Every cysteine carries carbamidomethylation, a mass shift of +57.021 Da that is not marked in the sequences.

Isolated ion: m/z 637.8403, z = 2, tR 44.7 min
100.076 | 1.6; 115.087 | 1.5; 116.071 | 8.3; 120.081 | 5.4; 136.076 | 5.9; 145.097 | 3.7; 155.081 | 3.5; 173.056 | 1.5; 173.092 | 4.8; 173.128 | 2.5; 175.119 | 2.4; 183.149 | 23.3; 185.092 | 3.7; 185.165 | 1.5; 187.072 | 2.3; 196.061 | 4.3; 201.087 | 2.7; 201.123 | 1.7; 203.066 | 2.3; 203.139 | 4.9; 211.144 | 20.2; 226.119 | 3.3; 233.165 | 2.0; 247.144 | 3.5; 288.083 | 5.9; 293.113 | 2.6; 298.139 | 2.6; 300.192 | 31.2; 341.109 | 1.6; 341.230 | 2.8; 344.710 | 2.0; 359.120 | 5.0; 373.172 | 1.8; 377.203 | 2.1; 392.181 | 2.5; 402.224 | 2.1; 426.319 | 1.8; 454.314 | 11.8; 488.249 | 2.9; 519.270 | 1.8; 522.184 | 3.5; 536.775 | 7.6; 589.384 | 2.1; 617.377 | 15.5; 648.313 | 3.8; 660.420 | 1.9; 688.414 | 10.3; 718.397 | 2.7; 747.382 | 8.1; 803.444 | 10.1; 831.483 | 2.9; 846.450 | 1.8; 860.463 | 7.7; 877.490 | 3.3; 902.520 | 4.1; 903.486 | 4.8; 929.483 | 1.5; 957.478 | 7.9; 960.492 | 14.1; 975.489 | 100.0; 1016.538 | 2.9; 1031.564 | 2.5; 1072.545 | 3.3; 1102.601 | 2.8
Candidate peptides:
1. RALLYAN[+0.9840]GDPLA [secure, 99%]
Modified residues: deamidation on N7; Monoisotopic mass: 1273.6667 Da; Precursor mass error: -0.5 ppm; Bonds covered: 8 of 11; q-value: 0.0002; Protein match: Adenylosuccinate synthetase (purA, P73290); Position in protein: 433-444; Observed mass: 1273.666 Da
Identified fragments:
100.076 | 1.6 <?>; 115.087 | 1.5 <?>; 116.071 | 8.3 <?>; 120.081 | 5.4 <?>; 136.076 | 5.9 <Y immonium>; 145.097 | 3.7 <?>; 155.081 | 3.5 <?>; 173.056 | 1.5 <internal N[+0.9840]G>; 173.092 | 4.8 <?>; 173.128 | 2.5 <?>; 175.119 | 2.4 <?>; 183.149 | 23.3 <internal PL-CO>; 185.092 | 3.7 <?>; 185.165 | 1.5 <?>; 187.072 | 2.3 <internal AN[+0.9840]>; 196.061 | 4.3 <?>; 201.087 | 2.7 <?>; 201.123 | 1.7 <?>; 203.066 | 2.3 <?>; 203.139 | 4.9 <y2+>; 211.144 | 20.2 <internal PL>; 226.119 | 3.3 <?>; 233.165 | 2.0 <?>; 247.144 | 3.5 <?>; 288.083 | 5.9 <internal N[+0.9840]GD>; 293.113 | 2.6 <?>; 298.139 | 2.6 <?>; 300.192 | 31.2 <y3+>; 341.109 | 1.6 <?>; 341.230 | 2.8 <b3+>; 344.710 | 2.0 <b6++>; 359.120 | 5.0 <internal AN[+0.9840]GD>; 373.172 | 1.8 <?>; 377.203 | 2.1 <?>; 392.181 | 2.5 <?>; 402.224 | 2.1 <b7++>; 426.319 | 1.8 <a4+>; 454.314 | 11.8 <b4+>; 488.249 | 2.9 <b9++>; 519.270 | 1.8 <?>; 522.184 | 3.5 <?>; 536.775 | 7.6 <b10++>; 589.384 | 2.1 <a5+>; 617.377 | 15.5 <b5+>; 648.313 | 3.8 <?>; 660.420 | 1.9 <a6+>; 688.414 | 10.3 <b6+>; 718.397 | 2.7 <?>; 747.382 | 8.1 <?>; 803.444 | 10.1 <b7+>; 831.483 | 2.9 <?>; 846.450 | 1.8 <?>; 860.463 | 7.7 <b8+>; 877.490 | 3.3 <?>; 902.520 | 4.1 <?>; 903.486 | 4.8 <?>; 929.483 | 1.5 <?>; 957.478 | 7.9 <b9-H2O+>; 960.492 | 14.1 <?>; 975.489 | 100.0 <b9+>; 1016.538 | 2.9 <?>; 1031.564 | 2.5 <?>; 1072.545 | 3.3 <b10+>; 1102.601 | 2.8 <?>

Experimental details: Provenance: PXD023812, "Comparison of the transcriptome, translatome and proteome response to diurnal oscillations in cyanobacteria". Sample organism: Synechocystis sp. PCC 6803 substr. GT-I. Conditions of this sample: strain: PCC 6803 substrain GT-I; material: cells; medium: BG-11; setting: turbidostat photobioreactor, artificial day-night light regime, 7% CO2. Peptides were produced with trypsin as the protease. The spectra come from Q Exactive HF, and fragmentation was by HCD.